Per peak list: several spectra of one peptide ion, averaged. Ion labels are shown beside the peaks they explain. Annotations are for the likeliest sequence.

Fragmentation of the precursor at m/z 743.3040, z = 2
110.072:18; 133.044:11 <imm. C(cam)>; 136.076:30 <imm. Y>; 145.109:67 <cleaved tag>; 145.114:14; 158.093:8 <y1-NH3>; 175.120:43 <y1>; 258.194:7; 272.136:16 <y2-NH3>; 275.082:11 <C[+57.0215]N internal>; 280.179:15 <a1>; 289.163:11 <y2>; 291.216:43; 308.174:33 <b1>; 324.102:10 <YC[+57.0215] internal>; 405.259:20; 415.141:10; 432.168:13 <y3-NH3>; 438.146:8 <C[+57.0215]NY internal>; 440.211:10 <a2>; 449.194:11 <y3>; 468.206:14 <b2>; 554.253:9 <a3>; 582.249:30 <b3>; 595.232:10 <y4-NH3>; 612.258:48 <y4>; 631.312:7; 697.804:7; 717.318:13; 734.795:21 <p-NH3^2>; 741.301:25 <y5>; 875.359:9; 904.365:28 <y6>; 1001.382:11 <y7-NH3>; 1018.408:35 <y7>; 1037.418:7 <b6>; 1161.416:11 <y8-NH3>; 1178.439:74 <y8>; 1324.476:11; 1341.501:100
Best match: [+144.1021]-YC[+57.0215]NYEYC[+57.0215]NR
Confidence: near certain
PTMs: an iTRAQ 4-plex tag on the N-terminus, carbamidomethylation on C2 and carbamidomethylation on C7; Theoretical neutral mass: 1484.5935 Da; Explained intensity: 71%; Bond coverage: 8 of 8; Protein: Serine-repeat antigen protein 6 (SERA6, Q9TY96); Position in protein: 614-622; Taxon: Plasmodium falciparum

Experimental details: organism=Plasmodium falciparum. Fragmentation: HCD.